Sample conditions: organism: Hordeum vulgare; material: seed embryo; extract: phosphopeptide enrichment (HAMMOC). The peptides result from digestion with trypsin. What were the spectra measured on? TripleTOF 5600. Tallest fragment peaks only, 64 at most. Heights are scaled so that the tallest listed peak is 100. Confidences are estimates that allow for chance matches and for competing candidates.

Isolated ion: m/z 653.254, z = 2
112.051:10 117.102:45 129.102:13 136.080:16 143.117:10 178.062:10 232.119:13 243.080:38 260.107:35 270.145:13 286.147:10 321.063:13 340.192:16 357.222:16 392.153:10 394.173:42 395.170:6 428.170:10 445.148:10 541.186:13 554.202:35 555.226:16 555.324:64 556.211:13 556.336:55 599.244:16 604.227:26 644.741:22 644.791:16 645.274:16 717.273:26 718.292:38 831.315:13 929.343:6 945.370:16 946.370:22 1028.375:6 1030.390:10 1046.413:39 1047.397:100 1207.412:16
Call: VC[Carbamidomethyl]TNNYC[Carbamidomethyl]C[Carbamidomethyl]SK
Assignment confidence: almost certain, 99%
Molecular formula: C50H80N16O19S3 | Cleavages seen: 6 of 9 | Neutral mass: 1304.493 Da
Peak assignments: 129.102: y1-H2O, 260.107: b2, 394.173: y3, 554.202: y4, 644.741: prec-NH3^2, 717.273: y5, 831.315: y6, 945.370: y7, 1028.375: y8-H2O, 1046.413: y8